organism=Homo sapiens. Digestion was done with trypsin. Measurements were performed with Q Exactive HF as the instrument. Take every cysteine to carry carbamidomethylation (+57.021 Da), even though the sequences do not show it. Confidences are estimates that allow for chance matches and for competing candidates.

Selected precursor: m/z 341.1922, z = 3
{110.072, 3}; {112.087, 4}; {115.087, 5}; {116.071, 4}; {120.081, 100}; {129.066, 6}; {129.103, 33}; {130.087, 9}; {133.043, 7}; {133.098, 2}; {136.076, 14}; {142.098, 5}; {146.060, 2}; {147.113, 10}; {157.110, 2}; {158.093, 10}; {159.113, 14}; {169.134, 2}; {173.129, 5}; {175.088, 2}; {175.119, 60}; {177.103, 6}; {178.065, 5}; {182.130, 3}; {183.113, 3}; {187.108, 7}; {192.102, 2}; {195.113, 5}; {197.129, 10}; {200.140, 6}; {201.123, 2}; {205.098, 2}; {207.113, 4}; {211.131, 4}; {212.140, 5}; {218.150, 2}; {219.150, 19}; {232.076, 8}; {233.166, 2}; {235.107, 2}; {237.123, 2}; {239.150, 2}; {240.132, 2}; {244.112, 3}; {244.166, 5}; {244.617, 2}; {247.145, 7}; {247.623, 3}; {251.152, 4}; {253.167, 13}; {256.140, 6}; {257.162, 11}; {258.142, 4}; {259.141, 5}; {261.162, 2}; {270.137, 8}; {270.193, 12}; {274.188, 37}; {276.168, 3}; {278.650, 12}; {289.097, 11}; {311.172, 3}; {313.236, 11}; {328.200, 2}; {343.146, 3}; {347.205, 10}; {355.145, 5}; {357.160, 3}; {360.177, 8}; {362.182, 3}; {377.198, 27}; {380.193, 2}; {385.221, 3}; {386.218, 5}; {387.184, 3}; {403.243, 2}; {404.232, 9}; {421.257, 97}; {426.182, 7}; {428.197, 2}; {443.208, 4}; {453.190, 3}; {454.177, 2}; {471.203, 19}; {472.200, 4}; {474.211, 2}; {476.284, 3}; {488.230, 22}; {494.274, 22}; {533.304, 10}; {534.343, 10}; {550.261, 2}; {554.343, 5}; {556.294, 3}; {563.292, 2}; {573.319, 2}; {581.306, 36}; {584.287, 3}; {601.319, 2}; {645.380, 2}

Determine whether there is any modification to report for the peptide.
The answer is no.

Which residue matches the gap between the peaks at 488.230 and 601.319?
The spacing of 113.089 matches leucine or isoleucine (L/I), whose residue mass is 113.084.

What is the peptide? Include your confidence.
KACQIFVR (99%)

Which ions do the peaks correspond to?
{"175.119": "y1", "274.188": "y2", "421.257": "y3", "211.131": "y3²⁺", "534.343": "y4", "200.140": "b2", "360.177": "b3", "488.230": "b4", "244.617": "b4²⁺", "601.319": "b5", "157.110": "y1-H2O", "158.093": "y1-NH3", "257.162": "y2-NH3", "403.243": "y3-H2O", "404.232": "y3-NH3", "645.380": "y5-NH3", "182.130": "b2-H2O", "183.113": "b2-NH3", "343.146": "b3-NH3", "471.203": "b4-NH3", "584.287": "b5-NH3", "573.319": "a5", "219.150": "internal FV-CO", "232.076": "internal AC", "233.166": "internal IF-CO", "247.145": "internal FV", "261.162": "internal IF", "289.097": "internal CQ", "112.087": "imm. R-NH3", "120.081": "imm. F", "133.043": "imm. C(cam)"}